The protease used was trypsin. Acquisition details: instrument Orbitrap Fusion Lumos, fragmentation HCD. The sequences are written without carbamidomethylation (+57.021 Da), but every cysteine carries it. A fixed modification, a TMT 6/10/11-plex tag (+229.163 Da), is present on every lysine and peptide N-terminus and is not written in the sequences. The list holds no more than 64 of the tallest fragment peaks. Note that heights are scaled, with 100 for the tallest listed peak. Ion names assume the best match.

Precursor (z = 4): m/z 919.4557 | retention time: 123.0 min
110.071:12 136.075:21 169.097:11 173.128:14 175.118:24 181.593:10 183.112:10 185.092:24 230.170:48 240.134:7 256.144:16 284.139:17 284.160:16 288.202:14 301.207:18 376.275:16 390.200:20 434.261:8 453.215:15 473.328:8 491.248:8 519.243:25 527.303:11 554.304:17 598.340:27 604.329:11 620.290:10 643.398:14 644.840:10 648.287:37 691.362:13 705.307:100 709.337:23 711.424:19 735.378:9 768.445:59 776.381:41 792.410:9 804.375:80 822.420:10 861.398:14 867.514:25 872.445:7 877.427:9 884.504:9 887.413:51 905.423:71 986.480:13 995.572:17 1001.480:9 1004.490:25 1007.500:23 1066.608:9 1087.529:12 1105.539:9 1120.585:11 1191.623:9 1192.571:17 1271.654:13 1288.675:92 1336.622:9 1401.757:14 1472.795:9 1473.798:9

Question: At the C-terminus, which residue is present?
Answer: Residue: arginine (R).

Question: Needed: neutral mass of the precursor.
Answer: 3673.794 Da, calculated as (m/z − 1.00728) × 4.

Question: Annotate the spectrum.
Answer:
175.118: y1
288.202: y2
554.304: y4
691.362: y5
792.410: y6
1007.500: y8
1120.585: y9
1191.623: y10
1288.675: y11
644.840: y11^2
1401.757: y12
1472.795: y13
390.200: b1
519.243: b2
648.287: b3
705.307: b4
804.375: b5
905.423: b6
1004.490: b7
1105.539: b8
1271.654: y11-NH3
887.413: b6-H2O
986.480: b7-H2O
1087.529: b8-H2O
491.248: a2
620.290: a3
776.381: a5
877.427: a6
169.097: internal PA
185.092: internal PS
110.071: immonium H
136.075: immonium Y
230.170: intact tag
1473.798: y13 iso1

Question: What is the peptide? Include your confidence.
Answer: CEEGVTVTTPSM[+15.9949]SGTGSYLALPALTNTHHELR, 99%
Probable co-eluting peptide: APEALGVQAPWAGSPSGELPGHQDR (3+, m/z 919.47): b3 527.303, b4 598.340, y6 709.337, b5 711.424, b6 768.445, y7 822.420, b7 867.514, b8 995.572, b9 1066.608, y11 1192.571, y13 1336.622